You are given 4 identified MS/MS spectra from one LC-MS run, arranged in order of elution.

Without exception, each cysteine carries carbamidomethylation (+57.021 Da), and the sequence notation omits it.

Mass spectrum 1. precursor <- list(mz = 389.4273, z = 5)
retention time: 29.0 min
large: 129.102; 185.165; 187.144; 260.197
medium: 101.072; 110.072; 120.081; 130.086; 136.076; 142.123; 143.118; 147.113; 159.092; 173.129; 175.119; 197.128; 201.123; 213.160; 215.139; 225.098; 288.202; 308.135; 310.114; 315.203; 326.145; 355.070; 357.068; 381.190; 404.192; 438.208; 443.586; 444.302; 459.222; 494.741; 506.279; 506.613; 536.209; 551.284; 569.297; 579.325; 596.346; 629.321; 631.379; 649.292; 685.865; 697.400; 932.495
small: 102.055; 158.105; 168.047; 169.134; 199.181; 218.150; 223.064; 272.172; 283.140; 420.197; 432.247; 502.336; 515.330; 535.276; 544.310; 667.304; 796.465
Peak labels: {"147.113": "y_1 +K", "260.197": "y_2 +I", "432.247": "y_4 +GD", "697.400": "y_6 +KH", "796.465": "y_7 +V", "596.346": "y_11^2+", "443.586": "y_12^3+ +H", "506.279": "y_14^3+ +TS", "215.139": "b_2 +TI", "129.102": "y_1-H2O", "130.086": "y_1-NH3", "197.128": "b_2-H2O", "187.144": "a_2", "283.140": "int(PGQ)", "308.135": "int(TSH-H2O)", "310.114": "int(HGD)", "326.145": "int(TSH)", "420.197": "int(HPGQ)", "438.208": "int(KHGD)", "101.072": "Imm-Q", "110.072": "Imm-H", "506.613": "y_14^3+ iso1"}
Proposed peptide: TIVITSHPGQIVKHGDIK, probability 99%
Calculated monoisotopic mass: 1942.1000 Da
Mass error: +0.1 ppm
Intensity explained: 51%
Cleavages seen: 9 of 17
Protein's organism: Homo sapiens
Residues the ladder does not order: T1-I2, V3-I4, T5-S6, P8-I11, K13-H14, G15-D16

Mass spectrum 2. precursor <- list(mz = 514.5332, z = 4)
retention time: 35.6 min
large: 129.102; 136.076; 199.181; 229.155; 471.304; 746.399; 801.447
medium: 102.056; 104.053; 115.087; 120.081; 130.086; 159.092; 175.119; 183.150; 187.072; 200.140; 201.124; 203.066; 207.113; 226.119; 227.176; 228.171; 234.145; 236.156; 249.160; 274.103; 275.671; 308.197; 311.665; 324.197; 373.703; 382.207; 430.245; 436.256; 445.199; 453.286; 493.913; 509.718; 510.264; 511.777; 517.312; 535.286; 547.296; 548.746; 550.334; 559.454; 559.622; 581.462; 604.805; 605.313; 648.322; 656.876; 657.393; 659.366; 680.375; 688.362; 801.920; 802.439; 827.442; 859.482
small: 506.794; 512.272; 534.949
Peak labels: {"175.119": "y_1 +R", "471.304": "y_4 +PAK", "236.156": "y_4^2+", "659.366": "y_6 +GM", "746.399": "y_7 +S", "373.703": "y_7^2+", "859.482": "y_8 +L", "430.245": "y_8^2+", "511.777": "y_9^2+ +Y", "547.296": "y_10^2+ +A", "604.805": "y_11^2+ +D", "648.322": "y_12^2+ +S", "801.920": "y_15^2+ +PPL", "534.949": "y_15^3+", "228.171": "b_2 +VK", "453.286": "b_4 +PQ", "550.334": "b_5 +P", "275.671": "b_5^2+", "324.197": "b_6^2+ +P", "308.197": "b_3-NH3", "436.256": "b_4-NH3", "274.103": "int(SDA)", "104.053": "Imm-M", "136.076": "Imm-Y", "535.286": "y_15^3+ iso1"}
Proposed peptide: VKPQPPLSDAYLSGMPAKR, probability 99%
Calculated monoisotopic mass: 2054.0983 Da
Mass error: +2.6 ppm
Intensity explained: 39%
Cleavages seen: 13 of 18
Protein's organism: Homo sapiens
Residues the ladder does not order: V1-K2, P3-Q4, G14-M15, P16-K18

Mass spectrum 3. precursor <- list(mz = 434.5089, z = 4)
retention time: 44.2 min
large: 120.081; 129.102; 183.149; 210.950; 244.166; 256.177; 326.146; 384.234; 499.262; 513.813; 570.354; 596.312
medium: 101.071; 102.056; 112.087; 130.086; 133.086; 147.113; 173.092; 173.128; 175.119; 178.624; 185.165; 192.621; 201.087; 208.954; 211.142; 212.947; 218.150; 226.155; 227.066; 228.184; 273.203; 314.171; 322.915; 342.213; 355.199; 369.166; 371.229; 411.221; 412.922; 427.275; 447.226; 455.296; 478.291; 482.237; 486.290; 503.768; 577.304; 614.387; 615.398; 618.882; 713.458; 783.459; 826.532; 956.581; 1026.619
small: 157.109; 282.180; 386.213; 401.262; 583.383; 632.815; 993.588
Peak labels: {"147.113": "y_1 +K", "244.166": "y_2 +P", "486.290": "y_4 +IE", "614.387": "y_5 +K", "713.458": "y_6 +V", "826.532": "y_7 +L", "478.291": "y_8^2+ +E", "1026.619": "y_9 +A", "513.813": "y_9^2+", "570.354": "y_10^2+ +L", "618.882": "y_11^2+ +P", "412.922": "y_11^3+", "256.177": "b_2 +RV", "384.234": "b_3 +Q", "192.621": "b_3^2+", "499.262": "b_4 +D", "596.312": "b_5 +P", "355.199": "b_6^2+ +L", "129.102": "y_1-H2O", "130.086": "y_1-NH3", "226.155": "y_2-H2O", "120.081": "b_2-NH3^2+", "482.237": "b_4-NH3", "228.184": "a_2", "173.092": "int(AE-CO)", "183.149": "int(PL-CO)", "201.087": "int(AE)", "211.142": "int(PL)", "282.180": "int(PLA)", "314.171": "int(LAE)", "371.229": "int(KIE)", "411.221": "int(PLAE)", "101.071": "Imm-Q", "102.056": "Imm-E", "112.087": "Imm-R-NH3"}
Proposed peptide: RVQDPLAELVKIEPK, probability 99%
Calculated monoisotopic mass: 1734.0040 Da
Mass error: +1.5 ppm
Intensity explained: 71%
Cleavages seen: 12 of 14
Protein's organism: Homo sapiens
Residues the ladder does not order: R1-V2, I12-E13

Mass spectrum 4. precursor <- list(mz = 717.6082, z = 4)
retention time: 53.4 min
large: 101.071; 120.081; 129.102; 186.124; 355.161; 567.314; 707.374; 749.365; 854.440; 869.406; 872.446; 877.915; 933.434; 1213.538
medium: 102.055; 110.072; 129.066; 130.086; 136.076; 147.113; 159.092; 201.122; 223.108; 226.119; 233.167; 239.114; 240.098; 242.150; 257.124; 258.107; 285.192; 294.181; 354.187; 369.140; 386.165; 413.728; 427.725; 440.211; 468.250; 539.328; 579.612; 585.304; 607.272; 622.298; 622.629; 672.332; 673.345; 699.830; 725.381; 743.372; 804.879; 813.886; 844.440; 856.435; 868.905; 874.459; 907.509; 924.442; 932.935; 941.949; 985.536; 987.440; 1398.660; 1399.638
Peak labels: {"147.113": "y_1 +K", "294.181": "y_2 +F", "585.304": "y_5 +GSF", "672.332": "y_6 +S", "743.372": "y_7 +A", "987.440": "y_9 +DE", "1213.538": "y_11 +PE", "607.272": "y_11^2+", "1398.660": "y_13 +GK", "699.830": "y_13^2+", "749.365": "y_14^2+ +V", "813.886": "y_15^2+ +E", "877.915": "y_16^2+ +Q", "941.949": "y_17^2+ +Q", "226.119": "b_2 +PQ", "355.161": "b_3 +E", "468.250": "b_4 +L", "567.314": "b_5 +V", "725.381": "b_7 +GT", "872.446": "b_8 +F", "985.536": "b_9 +I", "129.102": "y_1-H2O", "130.086": "y_1-NH3", "804.879": "y_15-H2O^2+", "868.905": "y_16-H2O^2+", "869.406": "y_16-NH3^2+", "932.935": "y_17-H2O^2+", "933.434": "y_17-NH3^2+", "707.374": "b_7-H2O", "854.440": "b_8-H2O", "186.124": "int(GK)", "240.098": "int(QE-H2O)", "242.150": "int(IQ)", "257.124": "int(QQ)", "258.107": "int(QE)", "285.192": "int(VGK)", "386.165": "int(QQE)", "101.071": "Imm-Q", "102.055": "Imm-E", "120.081": "Imm-F"}
Proposed peptide: PQELVGTFIQQEVGKPEDEASGSFFK, probability 99%
Calculated monoisotopic mass: 2866.4025 Da
Mass error: +0.4 ppm
Intensity explained: 79%
Cleavages seen: 18 of 25
Protein's organism: Homo sapiens
Residues the ladder does not order: P1-Q2, G6-T7, G14-K15, P16-E17, D18-E19, G22-F24

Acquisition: The biological material was derived from Homo sapiens. Sample conditions: strain: HEK293T; medium: DMEM with 10% fetal calf serum and 2 mM glutamine; method: Q Exactive, HCD, label-free. Peptides were generated by digestion with trypsin. Peptides were fragmented with HCD.